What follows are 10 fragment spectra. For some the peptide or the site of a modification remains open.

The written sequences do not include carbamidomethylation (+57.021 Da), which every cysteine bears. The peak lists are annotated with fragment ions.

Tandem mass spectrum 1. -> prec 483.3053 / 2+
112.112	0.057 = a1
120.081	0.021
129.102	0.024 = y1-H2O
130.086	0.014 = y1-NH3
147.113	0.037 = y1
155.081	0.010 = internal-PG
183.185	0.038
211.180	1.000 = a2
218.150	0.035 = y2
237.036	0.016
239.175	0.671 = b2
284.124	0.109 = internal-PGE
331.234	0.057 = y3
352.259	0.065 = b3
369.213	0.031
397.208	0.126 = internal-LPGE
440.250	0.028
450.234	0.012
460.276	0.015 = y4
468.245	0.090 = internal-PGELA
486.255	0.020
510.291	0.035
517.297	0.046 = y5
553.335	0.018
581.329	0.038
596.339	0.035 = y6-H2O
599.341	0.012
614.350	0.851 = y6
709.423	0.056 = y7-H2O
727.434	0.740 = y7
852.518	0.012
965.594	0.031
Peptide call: (+26.02)-LVLPGELAK 45%

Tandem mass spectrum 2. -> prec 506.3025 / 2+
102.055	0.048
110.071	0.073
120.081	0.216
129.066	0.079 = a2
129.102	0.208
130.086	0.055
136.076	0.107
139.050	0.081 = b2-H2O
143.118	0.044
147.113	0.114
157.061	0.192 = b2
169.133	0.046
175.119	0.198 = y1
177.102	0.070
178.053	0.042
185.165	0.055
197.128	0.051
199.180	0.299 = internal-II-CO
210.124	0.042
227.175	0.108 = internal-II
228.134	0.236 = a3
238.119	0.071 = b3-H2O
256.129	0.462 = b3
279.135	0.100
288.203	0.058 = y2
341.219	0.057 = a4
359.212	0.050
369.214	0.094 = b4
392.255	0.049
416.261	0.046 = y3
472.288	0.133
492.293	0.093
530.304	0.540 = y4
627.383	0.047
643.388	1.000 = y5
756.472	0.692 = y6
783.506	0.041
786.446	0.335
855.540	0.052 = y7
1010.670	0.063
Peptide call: (+42.01)-GGVIINQIR 85%

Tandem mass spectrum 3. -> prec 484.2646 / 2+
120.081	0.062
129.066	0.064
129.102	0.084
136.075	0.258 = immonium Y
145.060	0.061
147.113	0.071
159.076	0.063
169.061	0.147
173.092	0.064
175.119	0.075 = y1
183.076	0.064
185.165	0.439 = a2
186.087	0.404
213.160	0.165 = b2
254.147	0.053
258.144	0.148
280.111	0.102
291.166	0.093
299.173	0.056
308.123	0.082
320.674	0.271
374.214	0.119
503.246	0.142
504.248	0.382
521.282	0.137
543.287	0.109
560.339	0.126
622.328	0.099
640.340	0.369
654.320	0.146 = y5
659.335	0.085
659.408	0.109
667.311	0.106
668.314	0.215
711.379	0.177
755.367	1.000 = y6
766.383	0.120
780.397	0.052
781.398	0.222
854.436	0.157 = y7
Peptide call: IVTSQTYR 75%

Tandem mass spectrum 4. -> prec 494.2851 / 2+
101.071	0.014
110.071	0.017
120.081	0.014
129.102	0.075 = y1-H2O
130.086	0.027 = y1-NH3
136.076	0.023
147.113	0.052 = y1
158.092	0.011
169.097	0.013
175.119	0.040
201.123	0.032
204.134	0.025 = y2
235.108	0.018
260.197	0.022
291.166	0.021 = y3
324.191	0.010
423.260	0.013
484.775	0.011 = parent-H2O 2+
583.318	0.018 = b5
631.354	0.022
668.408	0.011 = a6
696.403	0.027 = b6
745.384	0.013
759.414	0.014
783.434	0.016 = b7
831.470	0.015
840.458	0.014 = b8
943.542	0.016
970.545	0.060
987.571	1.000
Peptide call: RPSELISGK at M+1 80%

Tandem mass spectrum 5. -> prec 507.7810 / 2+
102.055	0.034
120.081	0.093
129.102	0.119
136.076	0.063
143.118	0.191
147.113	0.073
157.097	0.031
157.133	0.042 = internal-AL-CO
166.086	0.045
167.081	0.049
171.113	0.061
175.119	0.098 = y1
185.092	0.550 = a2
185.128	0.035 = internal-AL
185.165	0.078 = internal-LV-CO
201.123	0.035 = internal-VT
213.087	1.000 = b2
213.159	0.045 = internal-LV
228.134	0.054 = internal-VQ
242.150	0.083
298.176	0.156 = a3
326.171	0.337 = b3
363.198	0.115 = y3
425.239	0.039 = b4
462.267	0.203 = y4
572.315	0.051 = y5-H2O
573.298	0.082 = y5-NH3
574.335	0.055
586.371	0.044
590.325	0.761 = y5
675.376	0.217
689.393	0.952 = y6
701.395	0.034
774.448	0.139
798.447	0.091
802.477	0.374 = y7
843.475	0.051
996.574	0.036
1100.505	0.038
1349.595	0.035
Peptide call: (+26.02)-DALVQVTSR 85%

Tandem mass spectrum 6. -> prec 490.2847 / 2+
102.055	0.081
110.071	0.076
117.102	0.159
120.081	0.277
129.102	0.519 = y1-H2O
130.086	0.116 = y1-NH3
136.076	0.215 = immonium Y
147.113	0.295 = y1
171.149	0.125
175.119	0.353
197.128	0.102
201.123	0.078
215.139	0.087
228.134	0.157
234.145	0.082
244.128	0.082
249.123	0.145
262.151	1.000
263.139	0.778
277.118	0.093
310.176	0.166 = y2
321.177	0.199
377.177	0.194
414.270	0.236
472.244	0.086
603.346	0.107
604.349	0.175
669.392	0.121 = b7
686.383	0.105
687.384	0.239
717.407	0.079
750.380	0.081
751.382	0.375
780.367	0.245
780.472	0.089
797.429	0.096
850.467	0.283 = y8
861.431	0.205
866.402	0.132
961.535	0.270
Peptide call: KGDVIGVYK at M+1 65%

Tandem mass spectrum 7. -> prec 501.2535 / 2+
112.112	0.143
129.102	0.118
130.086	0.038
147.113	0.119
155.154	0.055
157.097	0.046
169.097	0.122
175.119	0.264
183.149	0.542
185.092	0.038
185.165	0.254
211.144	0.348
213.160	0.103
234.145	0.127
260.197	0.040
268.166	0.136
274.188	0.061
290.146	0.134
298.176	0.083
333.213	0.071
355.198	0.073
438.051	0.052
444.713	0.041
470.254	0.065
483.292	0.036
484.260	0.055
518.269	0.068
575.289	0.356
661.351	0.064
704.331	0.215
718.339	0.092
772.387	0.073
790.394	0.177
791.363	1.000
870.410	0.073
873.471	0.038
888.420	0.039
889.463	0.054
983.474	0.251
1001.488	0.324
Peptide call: no reliable match

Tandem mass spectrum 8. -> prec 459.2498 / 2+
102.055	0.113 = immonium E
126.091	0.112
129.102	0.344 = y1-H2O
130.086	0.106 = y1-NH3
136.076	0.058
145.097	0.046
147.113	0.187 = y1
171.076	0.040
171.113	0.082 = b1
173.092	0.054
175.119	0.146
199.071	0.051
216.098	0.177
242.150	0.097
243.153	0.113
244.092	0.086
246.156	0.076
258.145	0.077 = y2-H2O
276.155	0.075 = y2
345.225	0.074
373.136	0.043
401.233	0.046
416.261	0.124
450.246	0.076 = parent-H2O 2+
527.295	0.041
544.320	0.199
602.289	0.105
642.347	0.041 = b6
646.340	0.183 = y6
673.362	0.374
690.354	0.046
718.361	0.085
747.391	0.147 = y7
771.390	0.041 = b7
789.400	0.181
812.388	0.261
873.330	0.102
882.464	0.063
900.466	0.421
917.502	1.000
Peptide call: (+42.01)-KTAAEVEK 75%; or KAAEELEK 15%
Different peptides fit this precursor.

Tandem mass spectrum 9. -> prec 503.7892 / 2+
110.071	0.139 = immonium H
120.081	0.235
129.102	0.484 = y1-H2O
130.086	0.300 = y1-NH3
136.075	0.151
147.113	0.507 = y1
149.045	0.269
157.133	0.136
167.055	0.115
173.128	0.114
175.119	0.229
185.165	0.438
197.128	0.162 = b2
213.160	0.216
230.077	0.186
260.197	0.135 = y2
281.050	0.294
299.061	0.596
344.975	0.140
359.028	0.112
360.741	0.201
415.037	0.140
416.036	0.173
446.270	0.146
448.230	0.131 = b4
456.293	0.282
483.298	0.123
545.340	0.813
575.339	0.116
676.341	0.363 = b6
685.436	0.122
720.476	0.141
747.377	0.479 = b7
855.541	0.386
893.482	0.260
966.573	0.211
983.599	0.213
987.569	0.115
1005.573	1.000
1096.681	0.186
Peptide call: (+26.02)-LGNHLDAIK 65%

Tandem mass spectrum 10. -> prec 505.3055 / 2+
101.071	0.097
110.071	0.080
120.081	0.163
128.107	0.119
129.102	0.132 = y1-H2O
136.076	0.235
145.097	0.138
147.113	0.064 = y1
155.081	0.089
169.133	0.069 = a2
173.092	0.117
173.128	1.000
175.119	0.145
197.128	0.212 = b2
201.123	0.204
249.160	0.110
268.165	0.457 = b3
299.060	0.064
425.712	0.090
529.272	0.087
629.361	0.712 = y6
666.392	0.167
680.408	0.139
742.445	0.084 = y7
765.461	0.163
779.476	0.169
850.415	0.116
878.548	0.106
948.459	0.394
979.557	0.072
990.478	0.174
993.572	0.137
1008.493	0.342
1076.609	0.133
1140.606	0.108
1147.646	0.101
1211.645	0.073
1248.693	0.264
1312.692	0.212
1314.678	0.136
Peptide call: (+26.02)-LGALPGLTNK 40%

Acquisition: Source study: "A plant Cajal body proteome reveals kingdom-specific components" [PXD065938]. The sample material stems from Nicotiana benthamiana. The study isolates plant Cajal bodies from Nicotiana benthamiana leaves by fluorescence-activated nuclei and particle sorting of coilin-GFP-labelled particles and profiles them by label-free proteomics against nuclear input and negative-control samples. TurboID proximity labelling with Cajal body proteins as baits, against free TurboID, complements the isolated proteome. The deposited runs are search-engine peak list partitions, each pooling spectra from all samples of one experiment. The proteins had been digested by trypsin. Peaks come from MaxQuant's processed lists, in which most multiply charged fragments are given as 1+.